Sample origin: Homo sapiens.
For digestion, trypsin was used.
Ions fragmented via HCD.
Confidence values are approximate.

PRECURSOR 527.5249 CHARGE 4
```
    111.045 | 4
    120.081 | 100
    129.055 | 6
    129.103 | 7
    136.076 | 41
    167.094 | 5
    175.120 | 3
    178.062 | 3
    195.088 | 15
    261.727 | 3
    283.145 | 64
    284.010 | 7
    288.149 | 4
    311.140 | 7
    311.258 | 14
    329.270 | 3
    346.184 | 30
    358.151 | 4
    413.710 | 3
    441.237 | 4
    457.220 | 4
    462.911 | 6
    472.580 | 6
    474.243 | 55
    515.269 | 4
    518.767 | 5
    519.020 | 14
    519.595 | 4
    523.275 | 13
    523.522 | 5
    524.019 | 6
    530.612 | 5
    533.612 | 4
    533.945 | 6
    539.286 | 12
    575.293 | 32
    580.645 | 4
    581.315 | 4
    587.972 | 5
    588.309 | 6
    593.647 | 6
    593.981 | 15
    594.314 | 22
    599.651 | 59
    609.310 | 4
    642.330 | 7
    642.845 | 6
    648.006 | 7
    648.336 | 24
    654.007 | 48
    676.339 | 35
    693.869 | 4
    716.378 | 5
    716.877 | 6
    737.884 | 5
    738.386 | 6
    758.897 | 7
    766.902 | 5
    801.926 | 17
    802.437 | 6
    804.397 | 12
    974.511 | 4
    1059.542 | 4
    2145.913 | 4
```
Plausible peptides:
1. FYGHKEKDKGLQTTQNGR [0.99]
Chemical formula: C91H143N29O29 | Theoretical neutral mass: 2106.0606 Da | From protein: Calreticulin-3 (CALR3, Q96L12) | Precursor neutral mass: 2106.070 Da | Residues the ladder does not order: E6-K7, D8-K9, G10-L11, N16-G17
Annotated peaks:
m/z 175.120: y1
m/z 346.184: y3
m/z 474.243: y4
m/z 575.293: y5
m/z 288.149: y5++
m/z 676.339: y6
m/z 804.397: y7
m/z 974.511: y9
m/z 609.310: y11++
m/z 737.884: y13++
m/z 801.926: y14++
m/z 580.645: y15+++
m/z 599.651: y16+++
m/z 654.007: y17+++
m/z 311.140: b2
m/z 716.378: b12++
m/z 766.902: b13++
m/z 587.972: b15+++
m/z 457.220: y4-NH3
m/z 283.145: a2
m/z 523.275: precursor-NH3++++
m/z 167.094: int GH-CO
m/z 195.088: int GH
m/z 358.151: int YGH
m/z 120.081: imm. F
m/z 136.076: imm. Y
m/z 523.522: precursor-NH3++++ isotope
m/z 588.309: b15+++ isotope
m/z 716.877: b12++ isotope
m/z 738.386: y13++ isotope